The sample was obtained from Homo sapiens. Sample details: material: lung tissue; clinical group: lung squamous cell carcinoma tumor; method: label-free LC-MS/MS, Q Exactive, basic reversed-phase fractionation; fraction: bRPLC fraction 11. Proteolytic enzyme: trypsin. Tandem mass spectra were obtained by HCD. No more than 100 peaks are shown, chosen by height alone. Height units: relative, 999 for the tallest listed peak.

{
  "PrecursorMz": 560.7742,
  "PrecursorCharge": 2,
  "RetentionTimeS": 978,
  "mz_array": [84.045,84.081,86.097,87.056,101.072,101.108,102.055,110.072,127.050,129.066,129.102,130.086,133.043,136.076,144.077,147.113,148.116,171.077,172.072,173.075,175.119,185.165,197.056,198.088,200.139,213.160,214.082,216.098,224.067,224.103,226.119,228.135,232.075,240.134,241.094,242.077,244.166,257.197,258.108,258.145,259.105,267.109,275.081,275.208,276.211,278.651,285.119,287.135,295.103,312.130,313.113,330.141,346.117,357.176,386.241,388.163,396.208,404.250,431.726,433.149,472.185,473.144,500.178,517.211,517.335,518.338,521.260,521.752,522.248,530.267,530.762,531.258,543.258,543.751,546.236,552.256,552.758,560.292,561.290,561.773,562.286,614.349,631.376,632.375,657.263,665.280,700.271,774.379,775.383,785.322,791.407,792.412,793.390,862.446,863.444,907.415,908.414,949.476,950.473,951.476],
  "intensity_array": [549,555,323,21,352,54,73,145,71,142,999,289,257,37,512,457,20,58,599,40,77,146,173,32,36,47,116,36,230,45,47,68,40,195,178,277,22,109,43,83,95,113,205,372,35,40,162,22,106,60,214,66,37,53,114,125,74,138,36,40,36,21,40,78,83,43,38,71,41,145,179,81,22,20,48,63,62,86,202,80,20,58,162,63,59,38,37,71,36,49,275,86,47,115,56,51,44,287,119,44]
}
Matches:
1) [Carbamyl]-QSAC[Carbamidomethyl]NLEKK (confident)
Modified residues: carbamylation on the N-terminus and carbamidomethylation on C4 | Chemical formula: C44H77N15O17S | Theoretical neutral mass: 1119.5343 Da | Error: -0.4 ppm | Explained intensity: 74% | Protein: Myosin-9 (MYH9, P35579) | Taxon: Homo sapiens | Observed mass: 1119.534 Da | Stretches of unproven order: none
Ions assigned: {"129.10": "y1-H2O", "172.07": "b1", "84.08": "imm K-NH3", "84.05": "imm E-H2O", "144.08": "a1", "147.11": "y1", "275.21": "y2", "101.07": "imm Q", "86.10": "imm L/I", "130.09": "y1-NH3", "949.48": "y8", "242.08": "b2-NH3", "791.41": "y6", "133.04": "imm C(cam)", "313.11": "b3-NH3", "275.08": "int(C[Carbamidomethyl]N)", "240.13": "int(EK-H2O)", "241.09": "b2-H2O", "631.38": "y5", "404.25": "y3", "388.16": "int(C[Carbamidomethyl]NL)", "950.47": "y8 iso1", "862.45": "y7", "386.24": "y3-H2O", "257.20": "y2-H2O", "259.11": "b2", "792.41": "y6 iso1", "517.34": "y4", "258.15": "int(EK)", "517.21": "int(C[Carbamidomethyl]NLE)", "396.21": "y6++", "102.06": "imm E", "774.38": "y6-NH3", "228.14": "int(NL)", "330.14": "b3", "632.38": "y5 iso1", "552.26": "parent-NH3++", "552.76": "parent-NH3++ iso1", "312.13": "b3-H2O", "614.35": "y5-NH3", "863.44": "y7 iso1", "101.11": "imm K", "357.18": "int(NLE)", "951.48": "y8 iso2", "518.34": "y4 iso1", "433.15": "int(SAC[Carbamidomethyl]N)", "232.08": "int(AC[Carbamidomethyl])", "173.08": "b1 iso1", "346.12": "int(AC[Carbamidomethyl]N)", "700.27": "b6-NH3", "775.38": "y6-NH3 iso1", "200.14": "int(NL-CO)", "431.73": "y7++", "276.21": "y2 iso1", "87.06": "imm N", "473.14": "b4-NH3", "148.12": "y1 iso1"}